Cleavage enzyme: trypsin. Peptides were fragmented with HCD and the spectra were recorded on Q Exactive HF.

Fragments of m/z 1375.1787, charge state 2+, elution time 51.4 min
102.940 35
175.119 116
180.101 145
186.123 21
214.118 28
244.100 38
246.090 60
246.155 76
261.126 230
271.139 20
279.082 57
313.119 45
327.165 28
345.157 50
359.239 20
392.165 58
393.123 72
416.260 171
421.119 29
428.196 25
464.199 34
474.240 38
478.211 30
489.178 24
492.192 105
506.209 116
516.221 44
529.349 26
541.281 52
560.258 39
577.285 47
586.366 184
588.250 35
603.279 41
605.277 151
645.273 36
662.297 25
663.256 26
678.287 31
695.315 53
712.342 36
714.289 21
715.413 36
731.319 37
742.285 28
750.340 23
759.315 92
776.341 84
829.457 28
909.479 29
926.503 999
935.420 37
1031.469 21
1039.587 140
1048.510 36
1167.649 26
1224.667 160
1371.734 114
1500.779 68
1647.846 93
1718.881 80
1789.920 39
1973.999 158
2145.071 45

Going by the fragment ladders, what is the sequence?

The uncharged mass of the precursor at m/z 1375.1787 (2+) is 2748.343 Da.

y series from the C-terminal end, starting value H2O + H+ (19.018):
y1 175.119: +156.101 = R
y2 246.155: +71.036 = A
y3 359.239: +113.084 = L/I
y4 416.260: +57.021 = G
y5 529.349: +113.089 = L/I
y6 586.366: +57.017 = G
y7 715.413: +129.047 = E
y8 829.457: +114.044 = N
y9 926.503: +97.046 = P
y10 1039.587: +113.084 = L/I
y11 1167.649: +128.062 = Q
y12 1224.667: +57.018 = G
y13 1371.734: +147.067 = F
y14 1500.779: +129.045 = E
y15 1647.846: +147.067 = F
y16 1718.881: +71.035 = A
y17 1789.920: +71.039 = A
y19 1973.999: +184.079 = possibly P + S
y21 2145.071: +171.072 = possibly G + N
Last y ion to MH+: 604.28 = residues not identified by this step

From the N-terminus, the b series, with one proton (1.007) as its origin:
b2 261.126: +260.119 = possibly L/I + M(+15.99), or P + Y
b3 392.165: +131.039 = M
b4 506.209: +114.044 = N
b5 605.277: +99.068 = V
b6 662.297: +57.020 = G
b7 776.341: +114.044 = N
b? 1031.469: +255.128 = residues not identified by this step

Putting the steps together: [gap 260.119]MNVGN[gap 184.079]AAFEFGQLPNEGLGLAR. This is not a full sequence. Any L could be I.

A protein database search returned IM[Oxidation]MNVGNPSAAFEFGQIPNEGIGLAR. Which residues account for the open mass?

- IM[Oxidation]: calculated 260.119, observed 260.119
- PS: calculated 184.085, observed 184.079
Its calculated mass is 2748.336 Da, and the precursor gives 2748.343.

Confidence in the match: 98%
Interpreted peaks: y_1 (175.12); y_2 (246.16); y_3 (359.24); y_4 (416.26); y_5 (529.35); y_6 (586.37); y_7 (715.41); y_8 (829.46); y_9 (926.50); y_10 (1039.59); y_11 (1167.65); y_12 (1224.67); y_13 (1371.73); y_14 (1500.78); y_15 (1647.85); y_16 (1718.88); y_17 (1789.92); y_19 (1974.00); y_21 (2145.07); b_2 (261.13); b_3 (392.17); b_4 (506.21); b_5 (605.28); b_6 (662.30); b_7 (776.34); b_10 (1031.47); y_9-NH3 (909.48); b_4-NH3 (489.18); b_5-CH4SO (541.28); b_5-NH3 (588.25); b_6-NH3 (645.27); b_7-CH4SO (712.34); b_7-NH3 (759.32); a_4 (478.21); a_5 (577.29); int NV-CO (186.12); int NV (214.12); int MN (246.09); int NVG (271.14); int M[Oxidation]M (279.08); int PSAA (327.17); int MNV (345.16); int M[Oxidation]MN (393.12); int M[Oxidation]MNV (492.19); int PSAAFE (603.28)